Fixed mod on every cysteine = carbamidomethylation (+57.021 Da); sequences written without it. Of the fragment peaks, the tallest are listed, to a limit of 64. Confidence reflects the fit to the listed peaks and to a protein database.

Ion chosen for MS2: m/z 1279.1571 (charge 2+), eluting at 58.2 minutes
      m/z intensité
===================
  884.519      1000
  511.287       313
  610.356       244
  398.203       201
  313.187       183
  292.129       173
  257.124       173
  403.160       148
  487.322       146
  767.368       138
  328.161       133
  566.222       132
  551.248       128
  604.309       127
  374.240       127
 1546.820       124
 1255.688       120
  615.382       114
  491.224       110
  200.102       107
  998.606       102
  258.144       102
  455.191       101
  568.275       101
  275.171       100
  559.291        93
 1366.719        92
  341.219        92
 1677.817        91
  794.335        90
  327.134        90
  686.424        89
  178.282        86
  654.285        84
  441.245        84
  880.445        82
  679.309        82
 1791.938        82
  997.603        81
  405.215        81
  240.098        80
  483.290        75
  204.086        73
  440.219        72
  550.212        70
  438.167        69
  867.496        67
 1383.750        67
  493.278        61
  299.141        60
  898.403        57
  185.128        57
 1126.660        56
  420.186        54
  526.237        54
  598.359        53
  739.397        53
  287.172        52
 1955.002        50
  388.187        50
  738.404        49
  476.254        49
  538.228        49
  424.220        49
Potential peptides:
1. IAQQYYLMYQEEIPTAQLVQK (high, 99%)
Modified residues: none
Calculated mass: 2556.2934 Da
Mass error: +2.4 ppm
Share of listed intensity explained: 71%
Neutral mass: 2556.300 Da
Stretches of unproven order: I1-A2, L7-M8, P14-T15, Q20-K21
Annotation: y2 275.171; y3 374.240; y4 487.322; y5 615.382; y6 686.424; y8 884.519; y9 997.603; y11 1255.688; y12 1383.750; y13 1546.820; b2 185.128; b3 313.187; b4 441.245; b5 604.309; b6 767.368; y2-NH3 258.144; y5-NH3 598.359; y8-NH3 867.496; y12-NH3 1366.719; b4-NH3 424.220; int(AQ) 200.102; int(QQ) 257.124; int(QY) 292.129; int(YY-CO) 299.141; int(YY) 327.134; int(AQQ) 328.161; int(QLV) 341.219; int(PTAQ) 398.203; int(QQY) 420.186; int(YYL) 440.219; int(QYY) 455.191; int(AQQY) 491.224; int(PTAQL) 511.287; int(YQEE) 550.212; int(QYYL) 568.275; int(PTAQLV) 610.356; y9 isotope 998.606

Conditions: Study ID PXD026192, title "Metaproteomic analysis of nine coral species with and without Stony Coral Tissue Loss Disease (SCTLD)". Sample conditions: organism: Dichocoenia stokesii; material: coral nubbin (tissue with skeleton). The peptides result from digestion with trypsin. Spectrometer: Orbitrap Fusion Lumos.